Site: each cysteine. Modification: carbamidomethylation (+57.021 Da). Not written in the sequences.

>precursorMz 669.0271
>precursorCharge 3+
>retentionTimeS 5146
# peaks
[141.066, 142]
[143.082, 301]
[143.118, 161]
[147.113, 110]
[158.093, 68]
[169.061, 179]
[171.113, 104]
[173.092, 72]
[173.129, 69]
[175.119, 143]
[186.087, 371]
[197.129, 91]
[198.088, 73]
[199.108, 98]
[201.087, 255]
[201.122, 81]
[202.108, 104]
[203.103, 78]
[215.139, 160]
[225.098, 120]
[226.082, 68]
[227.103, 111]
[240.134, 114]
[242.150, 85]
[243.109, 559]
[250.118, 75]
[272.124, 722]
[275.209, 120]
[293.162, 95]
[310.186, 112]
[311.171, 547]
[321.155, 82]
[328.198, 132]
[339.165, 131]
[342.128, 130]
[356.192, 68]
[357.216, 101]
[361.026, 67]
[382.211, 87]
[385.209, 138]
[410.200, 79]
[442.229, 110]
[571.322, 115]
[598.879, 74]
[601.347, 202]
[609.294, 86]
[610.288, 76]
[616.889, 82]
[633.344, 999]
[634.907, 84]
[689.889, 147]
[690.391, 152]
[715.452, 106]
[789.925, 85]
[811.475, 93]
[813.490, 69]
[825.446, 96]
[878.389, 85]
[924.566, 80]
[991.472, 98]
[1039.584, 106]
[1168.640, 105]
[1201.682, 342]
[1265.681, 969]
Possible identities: {"ANGLAAEIPEDLYM[+15.9949]LIKK": "99%"}
Modified residues: oxidation on M14; Molecular formula: C90H149N21O28S; Matched intensity: 71%; Backbone bonds with an ion: 11 of 17; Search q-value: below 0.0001
Fragment ions: 147.11 is y1, 275.21 is y2, 811.48 is y6, 924.57 is y7, 1039.58 is y8, 1265.68 is y10, 633.34 is y10²⁺, 689.89 is y11²⁺, 789.93 is y13²⁺, 825.45 is y14²⁺, 186.09 is b2, 243.11 is b3, 356.19 is b4, 1201.68 is y10-CH4SO, 601.35 is y10-CH4SO²⁺, 169.06 is b2-NH3, 225.10 is b3-H2O, 226.08 is b3-NH3, 339.17 is b4-NH3, 410.20 is b5-NH3, 609.29 is b7-H2O, 610.29 is b7-NH3, 158.09 is a2, 328.20 is a4, 143.08 is AA internal, 143.12 is GL-CO internal, 171.11 is GL internal, 173.09 is AE-CO internal, 199.11 is PE-CO internal, 201.09 is AE internal, 227.10 is PE internal, 242.15 is GLA internal, 272.12 is AAE internal, 342.13 is PED internal, 385.21 is LAAE internal, 690.39 is y11²⁺ M+1

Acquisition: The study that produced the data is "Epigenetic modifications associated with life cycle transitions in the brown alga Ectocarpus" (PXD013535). Sample source (organism): Ectocarpus siliculosus. Recorded for this sample: strain: Ec32; material: histones from isolated nuclei; extract: acid-extracted histones, SDS-PAGE gel band, protease digest. Digestion: trypsin. Instrument: Q Exactive HF-X; fragmentation: HCD.